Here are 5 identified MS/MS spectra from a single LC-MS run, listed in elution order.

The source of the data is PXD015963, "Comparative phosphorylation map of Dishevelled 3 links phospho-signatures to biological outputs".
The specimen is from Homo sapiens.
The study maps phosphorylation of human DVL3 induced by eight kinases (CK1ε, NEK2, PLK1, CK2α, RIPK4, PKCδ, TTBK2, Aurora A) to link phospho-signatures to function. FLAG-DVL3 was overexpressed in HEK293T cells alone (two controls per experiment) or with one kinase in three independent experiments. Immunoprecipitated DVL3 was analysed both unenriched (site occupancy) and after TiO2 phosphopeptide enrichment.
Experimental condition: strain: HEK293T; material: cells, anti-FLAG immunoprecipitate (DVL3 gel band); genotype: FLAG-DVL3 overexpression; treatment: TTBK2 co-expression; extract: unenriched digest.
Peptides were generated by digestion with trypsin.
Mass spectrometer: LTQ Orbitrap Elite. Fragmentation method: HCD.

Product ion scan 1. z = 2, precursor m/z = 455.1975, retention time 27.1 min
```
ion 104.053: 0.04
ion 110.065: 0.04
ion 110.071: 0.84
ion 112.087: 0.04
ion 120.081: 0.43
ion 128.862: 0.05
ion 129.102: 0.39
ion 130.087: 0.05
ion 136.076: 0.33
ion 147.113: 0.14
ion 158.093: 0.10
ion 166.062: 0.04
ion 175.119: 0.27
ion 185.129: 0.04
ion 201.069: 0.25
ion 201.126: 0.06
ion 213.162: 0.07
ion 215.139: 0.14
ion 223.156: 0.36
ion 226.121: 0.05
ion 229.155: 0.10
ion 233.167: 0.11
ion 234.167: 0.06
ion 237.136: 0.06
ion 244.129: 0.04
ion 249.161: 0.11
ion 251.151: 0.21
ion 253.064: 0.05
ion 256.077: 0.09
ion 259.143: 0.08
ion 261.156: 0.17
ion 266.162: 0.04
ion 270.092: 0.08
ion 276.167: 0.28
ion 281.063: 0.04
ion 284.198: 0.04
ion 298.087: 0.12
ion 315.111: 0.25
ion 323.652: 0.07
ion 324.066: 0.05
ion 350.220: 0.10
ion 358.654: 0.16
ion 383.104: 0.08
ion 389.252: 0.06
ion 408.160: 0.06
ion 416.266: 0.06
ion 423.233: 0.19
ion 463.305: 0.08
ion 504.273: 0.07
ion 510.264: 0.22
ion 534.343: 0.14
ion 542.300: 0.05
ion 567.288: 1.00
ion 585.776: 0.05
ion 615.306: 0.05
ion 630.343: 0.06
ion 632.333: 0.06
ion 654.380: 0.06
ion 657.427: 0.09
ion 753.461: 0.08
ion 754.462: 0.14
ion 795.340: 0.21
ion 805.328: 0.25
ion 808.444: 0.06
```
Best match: NC[+125.0477]GSFTR - fairly confident
Interpreted peaks:
112.087,immonium R-NH3
120.081,immonium F
158.093,y1-NH3
175.119,y1
259.143,y2-NH3
276.167,y2
315.111,a2
383.104,b3-NH3
423.233,y3
510.264,y4
567.288,y5
795.340,y6

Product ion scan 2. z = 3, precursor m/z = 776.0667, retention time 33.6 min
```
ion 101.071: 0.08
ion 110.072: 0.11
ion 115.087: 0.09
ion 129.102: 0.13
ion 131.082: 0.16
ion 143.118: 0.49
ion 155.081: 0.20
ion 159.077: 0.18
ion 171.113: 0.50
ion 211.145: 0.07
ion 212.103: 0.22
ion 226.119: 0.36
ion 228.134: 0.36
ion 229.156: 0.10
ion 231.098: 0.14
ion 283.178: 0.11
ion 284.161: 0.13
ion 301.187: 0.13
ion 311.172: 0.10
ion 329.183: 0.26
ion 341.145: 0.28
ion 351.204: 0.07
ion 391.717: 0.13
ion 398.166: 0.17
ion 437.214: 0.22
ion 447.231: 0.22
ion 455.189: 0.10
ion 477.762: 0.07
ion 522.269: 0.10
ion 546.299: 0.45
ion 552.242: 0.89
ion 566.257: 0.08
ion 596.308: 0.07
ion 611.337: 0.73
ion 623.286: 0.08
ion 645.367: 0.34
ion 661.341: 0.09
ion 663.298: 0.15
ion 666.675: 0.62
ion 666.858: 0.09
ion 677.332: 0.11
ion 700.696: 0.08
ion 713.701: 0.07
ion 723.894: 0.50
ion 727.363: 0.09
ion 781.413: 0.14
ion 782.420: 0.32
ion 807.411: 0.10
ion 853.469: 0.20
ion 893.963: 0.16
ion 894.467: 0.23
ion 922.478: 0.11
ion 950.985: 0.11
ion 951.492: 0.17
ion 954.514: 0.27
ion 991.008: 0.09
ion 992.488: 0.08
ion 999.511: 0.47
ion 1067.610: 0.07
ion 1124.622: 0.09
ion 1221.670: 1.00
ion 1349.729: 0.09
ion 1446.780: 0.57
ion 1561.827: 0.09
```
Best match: GIGTPGGPQDPQPGLTAHVVSAGGR - confident
Matched intensity: 80%
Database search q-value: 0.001
Interpreted peaks:
101.071,immonium Q
110.072,immonium H
131.082,internal GT-CO
143.118,a2
155.081,internal PG
159.077,internal GT
171.113,b2
212.103,internal PGG
226.119,internal PQ
228.134,b3
301.187,a4
311.172,b4-H2O
329.183,b4
341.145,internal PQD
391.717,y8 2+
398.166,internal GPQD
437.214,internal PGGPQ
447.231,y5
477.762,y10 2+
522.269,b7-H2O
546.299,y6
552.242,internal PGGPQD
566.257,internal PQDPQ
611.337,y13 2+
645.367,y7
666.858,y14-NH3 2+
723.894,y15 2+
781.413,y16 2+
782.420,y8
853.469,y9
893.963,y18 2+
894.467,y18 2+ iso1
922.478,y19 2+
950.985,y20 2+
951.492,y20 2+ iso1
954.514,y10
999.511,y21 2+
1124.622,y12
1221.670,y13
1349.729,y14
1446.780,y15

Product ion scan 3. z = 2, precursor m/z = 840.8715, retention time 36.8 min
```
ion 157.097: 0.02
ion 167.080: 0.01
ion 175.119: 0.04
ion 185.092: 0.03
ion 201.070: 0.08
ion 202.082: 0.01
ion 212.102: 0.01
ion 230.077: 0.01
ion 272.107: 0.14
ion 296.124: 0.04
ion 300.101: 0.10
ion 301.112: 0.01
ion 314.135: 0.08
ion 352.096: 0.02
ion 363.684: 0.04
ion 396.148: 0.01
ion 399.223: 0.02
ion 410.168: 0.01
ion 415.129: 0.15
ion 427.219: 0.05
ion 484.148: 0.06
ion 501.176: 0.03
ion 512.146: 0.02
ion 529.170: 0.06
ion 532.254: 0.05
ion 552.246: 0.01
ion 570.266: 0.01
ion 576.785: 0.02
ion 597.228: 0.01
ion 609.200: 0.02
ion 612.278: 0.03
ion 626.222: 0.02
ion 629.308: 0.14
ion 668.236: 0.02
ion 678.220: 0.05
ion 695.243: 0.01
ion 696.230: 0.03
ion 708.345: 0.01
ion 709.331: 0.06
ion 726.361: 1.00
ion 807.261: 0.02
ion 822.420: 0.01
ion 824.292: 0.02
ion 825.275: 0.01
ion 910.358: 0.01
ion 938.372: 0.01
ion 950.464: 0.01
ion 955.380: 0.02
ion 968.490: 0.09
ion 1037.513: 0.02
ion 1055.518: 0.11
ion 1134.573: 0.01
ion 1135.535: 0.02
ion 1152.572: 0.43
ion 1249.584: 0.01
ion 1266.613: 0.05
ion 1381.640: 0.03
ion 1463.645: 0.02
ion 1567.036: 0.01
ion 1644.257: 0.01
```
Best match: C[+125.0477]ADNPSELPPPMER - fairly confident
Interpreted peaks:
157.097,internal PS-CO
167.080,internal PS-H2O
175.119,y1
185.092,internal PS
201.070,a1
202.082,internal DN-CO
212.102,internal NP
230.077,internal DN
272.107,a2
296.124,internal PSE-H2O
300.101,b2
301.112,internal ADN
314.135,internal PSE
415.129,b3
427.219,internal PSEL
501.176,a4
512.146,b4-NH3
529.170,b4
532.254,y4
552.246,internal PPPME
576.785,y10 2+
609.200,b5-NH3
612.278,y5-NH3
626.222,b5
629.308,y5
695.243,b6-H2O
696.230,b6-NH3
708.345,y6-H2O
709.331,y6-NH3
726.361,y6
822.420,y7-NH3
824.292,b7-H2O
825.275,b7-NH3
955.380,b8
968.490,y8
1037.513,y9-H2O
1055.518,y9
1135.535,y10-NH3
1152.572,y10
1249.584,y11-NH3
1266.613,y11
1381.640,y12

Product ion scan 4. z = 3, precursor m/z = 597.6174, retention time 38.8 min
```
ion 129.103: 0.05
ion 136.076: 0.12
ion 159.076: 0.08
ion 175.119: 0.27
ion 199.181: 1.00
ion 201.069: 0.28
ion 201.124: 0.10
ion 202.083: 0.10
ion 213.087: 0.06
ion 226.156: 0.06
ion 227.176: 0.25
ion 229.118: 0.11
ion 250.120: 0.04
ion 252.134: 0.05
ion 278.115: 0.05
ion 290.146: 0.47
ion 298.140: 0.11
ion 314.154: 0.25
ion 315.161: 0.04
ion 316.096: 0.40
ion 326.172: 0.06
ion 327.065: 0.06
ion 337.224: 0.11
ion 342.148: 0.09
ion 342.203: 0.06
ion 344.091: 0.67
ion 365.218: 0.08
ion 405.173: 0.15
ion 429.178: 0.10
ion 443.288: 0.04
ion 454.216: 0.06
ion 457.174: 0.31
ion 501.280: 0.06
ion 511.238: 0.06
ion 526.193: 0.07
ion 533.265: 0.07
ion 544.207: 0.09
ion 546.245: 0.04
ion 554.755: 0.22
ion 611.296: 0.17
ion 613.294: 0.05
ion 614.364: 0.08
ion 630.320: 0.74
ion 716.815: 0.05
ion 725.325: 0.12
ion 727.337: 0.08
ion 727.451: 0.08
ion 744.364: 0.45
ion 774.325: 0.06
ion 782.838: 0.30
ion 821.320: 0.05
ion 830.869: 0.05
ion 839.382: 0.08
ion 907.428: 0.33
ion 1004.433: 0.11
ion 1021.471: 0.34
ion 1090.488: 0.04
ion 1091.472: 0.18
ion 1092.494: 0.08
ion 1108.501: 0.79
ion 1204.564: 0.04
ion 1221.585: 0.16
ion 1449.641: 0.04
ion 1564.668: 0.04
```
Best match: ILDC[+125.0477]LSNYNPKDDR - fairly confident
Interpreted peaks:
136.076,immonium Y
175.119,y1
199.181,a2
201.124,internal LS
202.083,internal SN
226.156,internal PK
227.176,b2
229.118,internal LD
250.120,internal NY-CO
278.115,internal NY
290.146,y2
314.154,internal C[+125.0477]L-CO
316.096,internal DC[+125.0477]-CO
342.148,internal C[+125.0477]L
342.203,b3
344.091,internal DC[+125.0477]
405.173,y3
429.178,internal C[+125.0477]LS
454.216,y7 2+
457.174,internal LDC[+125.0477]
511.238,y8 2+
533.265,y4
544.207,internal DC[+125.0477]LS
546.245,y9-NH3 2+
554.755,y9 2+
611.296,y10 2+
613.294,y5-NH3
630.320,y5
716.815,y11-NH3 2+
725.325,y11 2+
727.337,y6-NH3
744.364,y6
774.325,y12-NH3 2+
782.838,y12 2+
830.869,y13-NH3 2+
839.382,y13 2+
907.428,y7
1021.471,y8
1090.488,y9-H2O
1091.472,y9-NH3
1108.501,y9
1204.564,y10-NH3
1221.585,y10
1449.641,y11
1564.668,y12

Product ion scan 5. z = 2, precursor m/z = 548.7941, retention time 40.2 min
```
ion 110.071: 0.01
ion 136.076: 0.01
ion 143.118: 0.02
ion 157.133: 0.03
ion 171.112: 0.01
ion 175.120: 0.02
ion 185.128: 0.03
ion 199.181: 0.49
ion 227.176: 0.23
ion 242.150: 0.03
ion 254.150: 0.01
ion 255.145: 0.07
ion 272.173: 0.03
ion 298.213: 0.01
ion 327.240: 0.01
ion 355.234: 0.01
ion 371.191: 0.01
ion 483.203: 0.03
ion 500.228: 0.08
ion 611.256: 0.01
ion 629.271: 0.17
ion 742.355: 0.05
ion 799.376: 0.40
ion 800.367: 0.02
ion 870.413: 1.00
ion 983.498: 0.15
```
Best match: LLAGIEC[+125.0477]PR - fairly confident
Interpreted peaks:
143.118,internal GI-CO
157.133,internal LA-CO
171.112,internal GI
175.120,y1
185.128,internal LA
199.181,a2
227.176,b2
242.150,internal LAG
255.145,y2-NH3
272.173,y2
298.213,b3
327.240,a4
355.234,b4
371.191,internal AGIE
483.203,y3-NH3
500.228,y3
611.256,y4-H2O
629.271,y4
742.355,y5
799.376,y6
870.413,y7
983.498,y8